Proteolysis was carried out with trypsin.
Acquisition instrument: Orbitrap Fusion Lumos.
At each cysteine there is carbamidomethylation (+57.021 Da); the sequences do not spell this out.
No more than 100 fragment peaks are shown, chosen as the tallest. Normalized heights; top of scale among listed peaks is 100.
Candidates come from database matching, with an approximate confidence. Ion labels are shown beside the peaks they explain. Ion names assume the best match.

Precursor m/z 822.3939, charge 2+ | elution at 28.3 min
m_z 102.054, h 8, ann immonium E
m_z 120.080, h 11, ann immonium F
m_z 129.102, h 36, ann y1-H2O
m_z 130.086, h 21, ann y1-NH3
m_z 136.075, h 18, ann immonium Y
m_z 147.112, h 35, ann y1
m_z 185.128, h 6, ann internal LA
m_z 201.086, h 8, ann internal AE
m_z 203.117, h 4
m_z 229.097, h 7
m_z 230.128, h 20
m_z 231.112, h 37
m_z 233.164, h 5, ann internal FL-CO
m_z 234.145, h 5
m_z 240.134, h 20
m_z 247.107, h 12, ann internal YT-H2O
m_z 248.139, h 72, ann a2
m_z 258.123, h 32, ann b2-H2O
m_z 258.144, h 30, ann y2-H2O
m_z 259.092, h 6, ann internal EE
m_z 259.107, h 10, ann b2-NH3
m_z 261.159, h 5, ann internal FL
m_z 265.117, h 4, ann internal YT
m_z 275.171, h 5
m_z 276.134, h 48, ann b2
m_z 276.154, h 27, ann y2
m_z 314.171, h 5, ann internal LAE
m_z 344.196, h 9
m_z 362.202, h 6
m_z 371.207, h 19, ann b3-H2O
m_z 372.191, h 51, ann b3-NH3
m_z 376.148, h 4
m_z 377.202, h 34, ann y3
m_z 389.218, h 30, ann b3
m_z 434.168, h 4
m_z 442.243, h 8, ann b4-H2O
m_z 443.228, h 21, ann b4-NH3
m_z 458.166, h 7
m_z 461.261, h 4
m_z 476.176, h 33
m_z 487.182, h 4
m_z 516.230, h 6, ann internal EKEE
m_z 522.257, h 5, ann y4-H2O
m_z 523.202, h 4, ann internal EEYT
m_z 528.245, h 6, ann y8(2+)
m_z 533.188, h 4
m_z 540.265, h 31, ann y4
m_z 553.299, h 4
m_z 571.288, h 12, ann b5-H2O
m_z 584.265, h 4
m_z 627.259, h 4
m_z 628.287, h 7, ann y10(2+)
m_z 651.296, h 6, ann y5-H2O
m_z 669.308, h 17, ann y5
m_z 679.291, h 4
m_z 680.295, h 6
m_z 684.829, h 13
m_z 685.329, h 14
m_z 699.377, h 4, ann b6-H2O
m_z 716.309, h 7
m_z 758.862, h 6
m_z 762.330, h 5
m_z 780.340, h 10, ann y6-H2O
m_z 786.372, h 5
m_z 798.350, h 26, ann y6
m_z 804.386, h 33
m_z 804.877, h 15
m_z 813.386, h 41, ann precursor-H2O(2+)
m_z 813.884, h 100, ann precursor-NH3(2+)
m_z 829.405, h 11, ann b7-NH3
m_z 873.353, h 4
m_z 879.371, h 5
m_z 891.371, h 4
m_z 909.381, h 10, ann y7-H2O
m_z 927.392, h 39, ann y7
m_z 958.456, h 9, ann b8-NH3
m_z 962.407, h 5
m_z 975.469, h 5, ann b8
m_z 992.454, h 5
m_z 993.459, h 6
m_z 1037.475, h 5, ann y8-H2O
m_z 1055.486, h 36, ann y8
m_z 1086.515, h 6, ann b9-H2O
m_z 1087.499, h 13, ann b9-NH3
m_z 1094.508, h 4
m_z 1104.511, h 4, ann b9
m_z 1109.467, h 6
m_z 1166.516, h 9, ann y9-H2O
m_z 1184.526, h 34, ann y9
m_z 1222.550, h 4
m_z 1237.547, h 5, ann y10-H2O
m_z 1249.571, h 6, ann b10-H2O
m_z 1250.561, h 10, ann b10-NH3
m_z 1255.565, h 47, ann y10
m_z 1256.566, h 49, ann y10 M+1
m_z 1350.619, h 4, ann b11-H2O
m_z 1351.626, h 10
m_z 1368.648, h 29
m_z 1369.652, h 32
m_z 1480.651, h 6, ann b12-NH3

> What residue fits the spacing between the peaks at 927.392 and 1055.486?
The gap amounts to 128.094; the matching residue is lysine (K) at residue mass 128.095.

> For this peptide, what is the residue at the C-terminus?
Lysine (K)

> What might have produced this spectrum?
QFLAEKEEEYTEK (confidence 0.99)

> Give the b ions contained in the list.
b2, b3, b8 and b9.

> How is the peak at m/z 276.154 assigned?
m/z 276.154 is y2: the last 2 residues (EK), charge 1+.

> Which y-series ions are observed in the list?
y1, y2, y3, y4, y5, y6, y7, y8, y9 and y10.